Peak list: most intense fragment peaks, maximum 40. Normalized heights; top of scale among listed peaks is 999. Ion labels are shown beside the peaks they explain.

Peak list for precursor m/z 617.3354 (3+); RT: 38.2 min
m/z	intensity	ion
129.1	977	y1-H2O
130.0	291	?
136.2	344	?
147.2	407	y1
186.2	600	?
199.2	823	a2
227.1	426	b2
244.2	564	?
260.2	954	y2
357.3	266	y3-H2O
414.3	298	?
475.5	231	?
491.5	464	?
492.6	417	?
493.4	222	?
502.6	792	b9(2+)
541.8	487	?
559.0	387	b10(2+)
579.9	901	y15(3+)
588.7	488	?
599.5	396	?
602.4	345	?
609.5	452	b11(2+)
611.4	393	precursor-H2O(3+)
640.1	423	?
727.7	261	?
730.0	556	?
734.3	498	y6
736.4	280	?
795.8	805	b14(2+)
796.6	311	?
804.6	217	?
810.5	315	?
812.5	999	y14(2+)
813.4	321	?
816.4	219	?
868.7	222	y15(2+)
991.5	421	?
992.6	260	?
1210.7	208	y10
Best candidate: LLGKEVPEHITEEDLK
Confidence in the match: 99%
Mods: none; Formula: C82H136N20O28; Calculated mass: 1848.9833 Da; Precursor error: +0.6 ppm; Bond coverage: 8 of 15; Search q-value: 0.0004; Protein match: tRNA methyltransferase 10 homolog C (Trmt10c, Q3UFY8); Location: 98-113; Protein's organism: Mus musculus; Neutral mass: 1848.984 Da

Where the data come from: Taxon: Mus musculus. The study maps proteins that bind the glutamate receptor delta-1 (GluD1) at developing synapses, to explain how it organises inhibitory synapses. GluD1 was immunoprecipitated from synaptic membrane fractions of postnatal day 15 mouse brains in three independent replicates, each compared with a control pull-down using total rabbit IgG. Recorded for this sample: strain: Swiss; material: brain synaptic membrane fraction; time: postnatal day 15; extract: immunoprecipitation, on-bead tryptic digest. The digesting enzyme was trypsin. The spectra come from Orbitrap Fusion Lumos, and fragmentation was by HCD. Low-resolution MS/MS; allow 0.5 m/z on fragment masses.